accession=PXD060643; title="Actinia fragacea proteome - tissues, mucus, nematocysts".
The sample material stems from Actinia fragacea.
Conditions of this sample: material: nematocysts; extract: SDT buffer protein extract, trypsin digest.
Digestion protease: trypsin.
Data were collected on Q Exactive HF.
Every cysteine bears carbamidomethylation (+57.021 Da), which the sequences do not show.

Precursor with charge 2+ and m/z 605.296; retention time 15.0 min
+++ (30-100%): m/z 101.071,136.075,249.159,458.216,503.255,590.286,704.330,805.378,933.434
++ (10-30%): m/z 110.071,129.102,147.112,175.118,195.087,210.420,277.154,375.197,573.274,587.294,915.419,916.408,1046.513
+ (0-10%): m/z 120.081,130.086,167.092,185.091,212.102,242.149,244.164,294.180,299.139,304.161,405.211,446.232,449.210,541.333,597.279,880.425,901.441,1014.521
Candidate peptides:
  YLQTNSGAAER (99%)
Formula: C50H80N16O19
Calculated mass: 1208.5786 Da
Matched intensity: 75%
Interpreted peaks: 101.071 -> imm. Q, 136.075 -> imm. Y, 175.118 -> y1, 242.149 -> internal LQ, 249.159 -> a2, 277.154 -> b2, 304.161 -> y2, 375.197 -> y3, 405.211 -> b3, 446.232 -> y4, 458.216 -> y9-H2O++, 503.255 -> y5, 590.286 -> y6, 704.330 -> y7, 805.378 -> y8, 915.419 -> y9-H2O, 916.408 -> y9-NH3, 933.434 -> y9, 1046.513 -> y10